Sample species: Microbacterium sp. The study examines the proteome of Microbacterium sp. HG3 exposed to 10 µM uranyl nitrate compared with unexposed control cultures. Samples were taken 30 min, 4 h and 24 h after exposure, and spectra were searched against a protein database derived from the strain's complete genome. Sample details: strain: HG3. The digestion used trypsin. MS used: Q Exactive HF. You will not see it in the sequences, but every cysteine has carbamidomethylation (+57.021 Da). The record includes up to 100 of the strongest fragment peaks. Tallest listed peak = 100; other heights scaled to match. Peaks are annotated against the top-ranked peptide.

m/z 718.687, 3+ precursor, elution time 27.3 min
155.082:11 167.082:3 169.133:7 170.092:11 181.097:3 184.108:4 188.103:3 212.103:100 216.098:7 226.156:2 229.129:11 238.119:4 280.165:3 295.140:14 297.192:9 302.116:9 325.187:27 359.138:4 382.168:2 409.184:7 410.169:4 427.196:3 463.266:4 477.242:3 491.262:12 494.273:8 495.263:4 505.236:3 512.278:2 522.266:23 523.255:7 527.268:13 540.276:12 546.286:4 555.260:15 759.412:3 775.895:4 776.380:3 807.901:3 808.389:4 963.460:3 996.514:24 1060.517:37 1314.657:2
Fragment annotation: y11 (1060.517), internal PNI (325.187), y11-CH4SO (996.514), b6-H2O (522.266), internal PGM(ox)GPV (555.260), b4-H2O (295.140), b6 (540.276), internal PGM(ox) (302.116), b3 (216.098), b5-H2O (409.184), b6-NH3 (523.255), internal PGM(ox)G (359.138), y6 (546.286), b5-NH3 (410.169), y17-CH4SO++ (775.895), y17++ (807.901), a3 (188.103), b5 (427.196), y10 (963.460), y8 (759.412), a6 (512.278)
Proposed peptide: GGTPNIPGM(ox)GPVPGM(ox)GRPGASSK (0.90)
Modifications: oxidation on M9 and oxidation on M15; Share of listed intensity explained: 49%; Bonds covered: 7 of 22; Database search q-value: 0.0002; Stretches of unproven order: G1-T3, P4-N5, P7-V12, G14-M15, G16-R17, P18-K23